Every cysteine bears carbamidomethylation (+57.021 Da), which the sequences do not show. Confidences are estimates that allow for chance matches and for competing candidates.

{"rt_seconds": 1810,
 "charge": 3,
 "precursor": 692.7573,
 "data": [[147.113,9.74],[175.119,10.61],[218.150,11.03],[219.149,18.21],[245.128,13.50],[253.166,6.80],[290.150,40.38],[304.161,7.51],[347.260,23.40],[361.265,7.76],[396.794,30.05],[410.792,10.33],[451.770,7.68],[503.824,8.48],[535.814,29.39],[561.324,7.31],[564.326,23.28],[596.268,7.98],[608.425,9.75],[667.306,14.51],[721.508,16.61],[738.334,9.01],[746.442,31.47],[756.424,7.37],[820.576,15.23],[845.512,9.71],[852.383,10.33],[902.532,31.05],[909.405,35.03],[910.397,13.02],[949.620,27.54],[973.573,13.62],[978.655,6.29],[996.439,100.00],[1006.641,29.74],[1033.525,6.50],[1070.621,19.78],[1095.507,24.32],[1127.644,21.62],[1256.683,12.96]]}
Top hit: LRKPLLVEGPAGVGKTELAK, probability 0.99
Mods: none; Calculated monoisotopic mass: 2075.2467 Da; Precursor error: +1.6 ppm; Explained intensity: 48%; Bonds covered: 12 of 19; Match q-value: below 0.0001; Species: Frankia alni; Residues whose order the peaks leave open: L1-L5, G14-K15, T16-L18
Interpreted peaks: [(147.113, "y1"), (218.150, "y2"), (561.324, "y5"), (746.442, "y7"), (845.512, "y8"), (902.532, "y9"), (451.770, "y9^2+"), (973.573, "y10"), (1070.621, "y11"), (535.814, "y11^2+"), (1127.644, "y12"), (564.326, "y12^2+"), (1256.683, "y13"), (608.425, "b5"), (721.508, "b6"), (820.576, "b7"), (410.792, "b7^2+"), (949.620, "b8"), (1006.641, "b9"), (503.824, "b9^2+"), (253.166, "b2-NH3")]
Apparently also in the isolation window: AAFVSGNAAYEER [z=2] - y1 175.119, b3 290.150, y2 304.161, y4 596.268, y5 667.306, y7 852.383, y8 909.405, y9 996.439, y10 1095.507

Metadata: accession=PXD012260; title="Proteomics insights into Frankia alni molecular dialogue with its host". Source species: Frankia alni ACN14a. Digest: trypsin. Measurements were performed with Q Exactive as the instrument.